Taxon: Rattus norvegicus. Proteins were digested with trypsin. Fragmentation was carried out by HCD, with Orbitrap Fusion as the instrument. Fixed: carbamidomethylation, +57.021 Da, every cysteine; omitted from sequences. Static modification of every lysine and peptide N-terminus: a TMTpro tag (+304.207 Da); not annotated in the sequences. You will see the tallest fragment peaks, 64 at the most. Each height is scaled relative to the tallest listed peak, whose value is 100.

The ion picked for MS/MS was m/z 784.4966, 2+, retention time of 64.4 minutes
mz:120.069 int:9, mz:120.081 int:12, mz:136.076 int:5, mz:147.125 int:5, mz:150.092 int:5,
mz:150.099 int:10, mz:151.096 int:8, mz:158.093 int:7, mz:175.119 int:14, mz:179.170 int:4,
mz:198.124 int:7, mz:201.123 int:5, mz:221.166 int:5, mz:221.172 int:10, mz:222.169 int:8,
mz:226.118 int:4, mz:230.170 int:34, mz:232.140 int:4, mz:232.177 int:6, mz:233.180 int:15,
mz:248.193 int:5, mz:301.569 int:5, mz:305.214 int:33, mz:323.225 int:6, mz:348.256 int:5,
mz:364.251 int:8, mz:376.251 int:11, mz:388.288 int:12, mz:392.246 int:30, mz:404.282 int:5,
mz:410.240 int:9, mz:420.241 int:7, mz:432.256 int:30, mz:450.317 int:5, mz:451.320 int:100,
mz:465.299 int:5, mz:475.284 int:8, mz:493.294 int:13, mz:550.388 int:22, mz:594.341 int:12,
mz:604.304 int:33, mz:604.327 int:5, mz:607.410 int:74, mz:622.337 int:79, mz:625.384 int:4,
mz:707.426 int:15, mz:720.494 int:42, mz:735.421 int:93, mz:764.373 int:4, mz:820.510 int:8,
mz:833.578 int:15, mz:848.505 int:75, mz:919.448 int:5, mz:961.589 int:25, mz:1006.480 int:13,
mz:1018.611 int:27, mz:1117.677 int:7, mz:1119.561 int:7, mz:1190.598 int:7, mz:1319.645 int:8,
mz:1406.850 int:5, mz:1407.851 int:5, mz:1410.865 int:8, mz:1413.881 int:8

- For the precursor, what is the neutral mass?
  From (m/z − 1.00728) × 2 we get 1566.979 Da.

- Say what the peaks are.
  451.32 -> y1 +K | 550.39 -> y2 +V | 607.41 -> y3 +G | 720.49 -> y4 +L | 833.58 -> y5 +L | 392.25 -> b1 +S | 493.29 -> b2 +T | 622.34 -> b3 +E | 735.42 -> b4 +L | 848.51 -> b5 +L | 961.59 -> b6 +L | 1018.61 -> b7 +G | 1117.68 -> b8 +V | 475.28 -> b2-H2O | 604.33 -> b3-H2O | 364.25 -> a1 | 465.30 -> a2 | 594.34 -> a3 | 707.43 -> a4 | 820.51 -> a5 | 305.21 -> tag ion

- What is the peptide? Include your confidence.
  #1 STELLLGVK	99%

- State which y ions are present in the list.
  y1, y2, y3, y4 and y5.

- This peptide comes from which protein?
  RPTOR independent companion of MTOR, complex 2 (Rictor, A0A8I5ZNG4), residues 1616 to 1624; it is shared, with other genes numbering 1.